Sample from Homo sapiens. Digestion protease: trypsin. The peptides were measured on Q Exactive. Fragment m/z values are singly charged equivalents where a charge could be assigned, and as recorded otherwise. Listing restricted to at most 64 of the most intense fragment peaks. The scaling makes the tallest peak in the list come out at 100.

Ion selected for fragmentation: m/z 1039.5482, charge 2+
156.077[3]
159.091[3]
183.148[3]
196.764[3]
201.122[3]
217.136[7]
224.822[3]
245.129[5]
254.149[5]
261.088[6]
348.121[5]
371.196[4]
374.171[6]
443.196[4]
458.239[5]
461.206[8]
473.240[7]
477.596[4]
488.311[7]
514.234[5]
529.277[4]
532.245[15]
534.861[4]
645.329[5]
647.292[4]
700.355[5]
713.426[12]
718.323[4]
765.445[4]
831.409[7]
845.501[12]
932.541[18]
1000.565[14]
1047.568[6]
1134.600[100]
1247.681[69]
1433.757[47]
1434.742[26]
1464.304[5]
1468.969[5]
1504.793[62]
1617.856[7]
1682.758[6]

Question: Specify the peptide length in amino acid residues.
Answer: Residue count: 18.

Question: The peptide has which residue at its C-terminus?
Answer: K, lysine.

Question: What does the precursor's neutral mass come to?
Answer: Mass (neutral) 2077.082 Da, computed as (m/z − 1.00728) × 2.

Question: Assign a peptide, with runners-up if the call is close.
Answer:
  IMESLAWLSDSPLFDLIK (0.99)

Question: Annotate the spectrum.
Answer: W immonium (159.09), internal SL (201.12), a2 (217.14), b2 (245.13), internal ME (261.09), internal MES (348.12), b3 (374.17), b4-18 (443.20), internal SLAW (458.24), b4 (461.21), internal PLFD (473.24), y4 (488.31), b6 (645.33), b7 (831.41), y7 (845.50), y8 (932.54), y9 (1047.57), y10 (1134.60), y11 (1247.68), y12 (1433.76), y13 (1504.79)

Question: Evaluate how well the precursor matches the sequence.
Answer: The theoretical value, m/z 1039.5476, yields a relative error of +0.6 ppm.

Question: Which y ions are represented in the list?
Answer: y4, y7, y8, y9, y10, y11, y12 and y13.

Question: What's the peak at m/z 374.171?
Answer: m/z 374.171 is labelled b3, which refers to the first 3 residues (IME), charge 1+.